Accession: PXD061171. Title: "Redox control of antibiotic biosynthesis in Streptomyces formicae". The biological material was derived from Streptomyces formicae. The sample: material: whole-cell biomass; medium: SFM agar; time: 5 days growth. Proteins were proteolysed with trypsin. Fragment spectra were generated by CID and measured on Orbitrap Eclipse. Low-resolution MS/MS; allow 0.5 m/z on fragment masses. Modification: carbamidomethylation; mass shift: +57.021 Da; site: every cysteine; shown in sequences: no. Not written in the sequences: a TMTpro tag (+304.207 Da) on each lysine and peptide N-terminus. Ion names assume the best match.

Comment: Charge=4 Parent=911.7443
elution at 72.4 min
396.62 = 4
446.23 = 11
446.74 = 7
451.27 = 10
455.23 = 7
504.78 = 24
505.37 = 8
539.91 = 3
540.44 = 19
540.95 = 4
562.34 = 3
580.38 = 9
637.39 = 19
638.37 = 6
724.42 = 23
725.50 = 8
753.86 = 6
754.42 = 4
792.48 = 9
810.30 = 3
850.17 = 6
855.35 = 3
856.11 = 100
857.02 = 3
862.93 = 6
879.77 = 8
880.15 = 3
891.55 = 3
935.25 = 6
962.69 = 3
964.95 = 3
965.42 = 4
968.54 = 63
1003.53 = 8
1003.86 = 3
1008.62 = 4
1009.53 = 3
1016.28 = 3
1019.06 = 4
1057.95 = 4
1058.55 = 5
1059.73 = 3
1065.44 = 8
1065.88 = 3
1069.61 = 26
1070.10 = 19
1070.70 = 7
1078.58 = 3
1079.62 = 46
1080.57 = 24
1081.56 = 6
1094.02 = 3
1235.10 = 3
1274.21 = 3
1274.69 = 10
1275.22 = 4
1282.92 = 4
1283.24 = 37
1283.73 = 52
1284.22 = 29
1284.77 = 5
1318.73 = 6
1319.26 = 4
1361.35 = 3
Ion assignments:
m/z 451.27: y1+ +K
m/z 580.38: y2+ +E
m/z 637.39: y3+ +G
m/z 724.42: y4+ +S
m/z 753.86: y12++
m/z 1283.24: y19++
m/z 856.11: y19+++
m/z 1318.73: y20++ +A
m/z 1008.62: b7+
m/z 504.78: b7++
m/z 1079.62: b8+ +A
m/z 540.44: b8++
m/z 1019.06: b14++
m/z 792.48: b5-H2O+
m/z 891.55: b6-H2O+
m/z 638.37: y3+ isotope
m/z 725.50: y4+ isotope
m/z 1009.53: b7+ isotope
m/z 1080.57: b8+ isotope
Ranked matches:
1. AADFTVVAPPTDDKTPPETSATVSGEK: 0.99
Monoisotopic mass: 3642.9450 Da; Error: +0.8 ppm; Explained intensity: 48%; Protein's organism: Streptomyces formicae; Observed mass: 3642.948 Da